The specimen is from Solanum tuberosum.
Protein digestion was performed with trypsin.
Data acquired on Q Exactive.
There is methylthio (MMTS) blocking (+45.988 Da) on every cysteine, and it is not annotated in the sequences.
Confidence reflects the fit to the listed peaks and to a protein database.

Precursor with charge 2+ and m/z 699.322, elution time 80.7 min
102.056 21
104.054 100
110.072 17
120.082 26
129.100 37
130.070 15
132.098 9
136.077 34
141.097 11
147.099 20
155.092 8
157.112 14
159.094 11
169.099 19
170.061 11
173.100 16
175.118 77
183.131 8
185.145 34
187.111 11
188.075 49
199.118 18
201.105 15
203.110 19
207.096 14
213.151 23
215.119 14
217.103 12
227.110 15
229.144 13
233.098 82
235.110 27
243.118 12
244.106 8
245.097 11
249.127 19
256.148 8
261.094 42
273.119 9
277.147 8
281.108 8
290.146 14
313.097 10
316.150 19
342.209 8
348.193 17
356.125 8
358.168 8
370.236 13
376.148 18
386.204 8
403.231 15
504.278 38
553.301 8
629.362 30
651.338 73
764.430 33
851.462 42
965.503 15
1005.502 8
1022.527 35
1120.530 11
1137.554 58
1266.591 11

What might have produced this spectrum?
MEDGNSIFTLDR (99%)

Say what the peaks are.
175.118: y(1) | 290.146: y(2) | 403.231: y(3) | 504.278: y(4) | 764.430: y(6) | 851.462: y(7) | 965.503: y(8) | 1022.527: y(9) | 1137.554: y(10) | 1266.591: y(11) | 261.094: b(2) | 273.119: y(2)-NH3 | 386.204: y(3)-NH3 | 1005.502: y(9)-NH3 | 1120.530: y(10)-NH3 | 233.098: a(2) | 348.193: internal-SIF | 102.056: immonium E | 104.054: immonium M | 120.082: immonium F

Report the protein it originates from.
Phytocyanin domain-containing protein (KY290_011680, A0ABQ7W1D8), residues 95 to 106; the same sequence is also encoded elsewhere (other genes: 2).

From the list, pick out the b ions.
b2.

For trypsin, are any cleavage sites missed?
There are none.

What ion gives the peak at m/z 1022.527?
At m/z 1022.527: y(9), corresponding to the last 9 residues (GNSIFTLDR), charge 1+.